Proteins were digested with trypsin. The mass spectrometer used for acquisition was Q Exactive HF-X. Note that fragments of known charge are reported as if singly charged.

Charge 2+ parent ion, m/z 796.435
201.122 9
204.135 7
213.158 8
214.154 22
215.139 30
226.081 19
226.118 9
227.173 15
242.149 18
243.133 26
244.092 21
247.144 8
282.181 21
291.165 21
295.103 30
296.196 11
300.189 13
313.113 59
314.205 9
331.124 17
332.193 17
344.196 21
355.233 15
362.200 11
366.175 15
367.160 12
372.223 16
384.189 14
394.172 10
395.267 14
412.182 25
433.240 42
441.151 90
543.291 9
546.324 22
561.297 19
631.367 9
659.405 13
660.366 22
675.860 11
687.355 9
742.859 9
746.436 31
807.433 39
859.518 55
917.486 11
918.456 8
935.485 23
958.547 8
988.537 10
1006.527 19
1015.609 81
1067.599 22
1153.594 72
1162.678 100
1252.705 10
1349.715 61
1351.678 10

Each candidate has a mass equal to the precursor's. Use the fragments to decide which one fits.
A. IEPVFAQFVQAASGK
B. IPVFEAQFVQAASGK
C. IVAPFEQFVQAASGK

Candidate A, IEPVFAQFVQAASGK. Per candidate, the matched b and y ions number 12 for A, 9 for B and 9 for C.

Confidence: highly likely, 90%
Peak identities: y2 204.135, a2 215.139, b2 243.133, y3 291.165, internal PVF 344.196, y4 362.200, y5 433.240, y6-H2O 543.291, y6 561.297, y7 660.366, y8 807.433, y9-H2O 917.486, y9-NH3 918.456, y9 935.485, y10 1006.527, y11 1153.594, y13 1349.715